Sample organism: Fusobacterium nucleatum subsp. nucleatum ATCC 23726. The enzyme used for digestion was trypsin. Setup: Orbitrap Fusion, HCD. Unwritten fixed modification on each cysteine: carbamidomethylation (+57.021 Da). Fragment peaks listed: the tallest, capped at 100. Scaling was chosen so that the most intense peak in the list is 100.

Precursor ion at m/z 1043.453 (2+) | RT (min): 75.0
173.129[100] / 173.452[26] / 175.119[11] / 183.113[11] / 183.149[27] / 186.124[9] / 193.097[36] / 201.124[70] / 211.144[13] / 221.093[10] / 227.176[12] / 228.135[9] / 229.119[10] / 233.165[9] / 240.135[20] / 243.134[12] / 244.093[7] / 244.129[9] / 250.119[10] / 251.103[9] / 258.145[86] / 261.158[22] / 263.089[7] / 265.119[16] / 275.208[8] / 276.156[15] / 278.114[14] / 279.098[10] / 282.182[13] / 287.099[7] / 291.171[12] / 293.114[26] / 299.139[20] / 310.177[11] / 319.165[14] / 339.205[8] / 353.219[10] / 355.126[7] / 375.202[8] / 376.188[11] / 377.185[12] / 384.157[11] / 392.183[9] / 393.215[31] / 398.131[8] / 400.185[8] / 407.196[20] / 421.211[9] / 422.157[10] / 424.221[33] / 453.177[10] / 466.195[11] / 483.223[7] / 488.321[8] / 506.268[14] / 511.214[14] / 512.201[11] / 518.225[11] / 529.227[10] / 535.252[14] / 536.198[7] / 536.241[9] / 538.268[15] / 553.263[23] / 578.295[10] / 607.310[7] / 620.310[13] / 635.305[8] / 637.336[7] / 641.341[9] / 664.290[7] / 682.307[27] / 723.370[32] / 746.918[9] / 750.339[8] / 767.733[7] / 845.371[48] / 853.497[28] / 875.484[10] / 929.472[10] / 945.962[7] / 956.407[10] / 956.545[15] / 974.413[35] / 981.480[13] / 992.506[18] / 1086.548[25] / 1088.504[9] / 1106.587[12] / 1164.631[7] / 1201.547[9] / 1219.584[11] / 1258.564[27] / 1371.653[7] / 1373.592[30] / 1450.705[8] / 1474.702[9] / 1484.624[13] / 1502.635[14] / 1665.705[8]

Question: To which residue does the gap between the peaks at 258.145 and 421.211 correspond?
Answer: Peak-to-peak difference 163.066; matches tyrosine (Y), residue mass 163.063.

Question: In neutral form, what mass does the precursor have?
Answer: By the relation M = (m/z − 1.00728) × 2, M is 2084.891 Da.

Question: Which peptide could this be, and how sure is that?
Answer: SIGYYEN(deam)GNLEYEENYK
Match probability: 0.99
Alternatives: none found

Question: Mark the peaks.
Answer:
* 173.129 = a2
* 183.113 = b2-H2O
* 201.124 = b2
* 240.135 = b3-H2O
* 258.145 = b3
* 287.099 = int N(deam)GN
* 310.177 = y2
* 384.157 = int GYY
* 393.215 = a4
* 400.185 = int N(deam)GNL
* 407.196 = y3-NH3
* 421.211 = b4
* 422.157 = int EYE
* 424.221 = y3
* 535.252 = y4-H2O
* 536.198 = int YEEN
* 536.241 = y4-NH3
* 553.263 = y4
* 664.290 = y5-H2O
* 682.307 = y5
* 845.371 = y6
* 956.407 = y7-H2O
* 974.413 = y7
* 1201.547 = y9
* 1258.564 = y10
* 1373.592 = y11
* 1484.624 = y12-H2O
* 1502.635 = y12
* 1665.705 = y13

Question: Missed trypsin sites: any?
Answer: There are none.

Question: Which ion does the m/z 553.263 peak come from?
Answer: m/z 553.263 is y4: the last 4 residues (ENYK), charge 1+.